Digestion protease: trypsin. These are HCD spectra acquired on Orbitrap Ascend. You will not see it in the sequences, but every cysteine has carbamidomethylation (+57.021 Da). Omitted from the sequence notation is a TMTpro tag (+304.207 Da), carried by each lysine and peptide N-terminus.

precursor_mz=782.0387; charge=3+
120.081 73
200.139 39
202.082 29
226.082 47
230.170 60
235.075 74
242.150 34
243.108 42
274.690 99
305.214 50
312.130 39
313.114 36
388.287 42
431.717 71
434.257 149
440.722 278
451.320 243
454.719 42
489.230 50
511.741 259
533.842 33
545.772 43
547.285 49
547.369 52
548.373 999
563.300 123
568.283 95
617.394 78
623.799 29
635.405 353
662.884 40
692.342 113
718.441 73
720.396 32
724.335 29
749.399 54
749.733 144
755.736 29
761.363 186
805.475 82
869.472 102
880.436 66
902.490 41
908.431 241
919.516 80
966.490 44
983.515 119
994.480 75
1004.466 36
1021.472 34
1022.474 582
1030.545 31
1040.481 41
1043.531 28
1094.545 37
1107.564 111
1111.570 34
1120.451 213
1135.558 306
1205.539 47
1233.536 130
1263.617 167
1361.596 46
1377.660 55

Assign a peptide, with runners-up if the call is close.
EEES[Phospho]FNIQNSM[Oxidation]SPK
Conf.: 0.99

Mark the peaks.
y1 at 451.320, y2 at 548.373, y2++ at 274.690, y3 at 635.405, y5 at 869.472, y6 at 983.515, y7 at 1111.570, b1 at 434.257, b2 at 563.300, b3 at 692.342, b6 at 1120.451, b7 at 1233.536, b8 at 1361.596, y3-H2O at 617.394, y4-CH4SO at 718.441, y5-CH4SO at 805.475, y6-CH4SO at 919.516, y6-NH3 at 966.490, y7-NH3 at 1094.545, y7-H2O++ at 547.285, b4-H3PO4 at 761.363, b5-H3PO4 at 908.431, b6-H3PO4 at 1022.474, b7-H3PO4 at 1135.558, b8-H3PO4 at 1263.617, b9-H3PO4 at 1377.660, a7 at 1205.539, int(NS) at 202.082, int(SM[Oxidation]) at 235.075, int(IQ) at 242.150, int(QN) at 243.108, immonium F at 120.081, whole tag at 305.214

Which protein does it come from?
Chondroitin sulfate proteoglycan 5 (CSPG5, O95196), residues 532 to 545.

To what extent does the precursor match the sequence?
That is an error of -0.3 ppm, since the calculated m/z is 782.0390.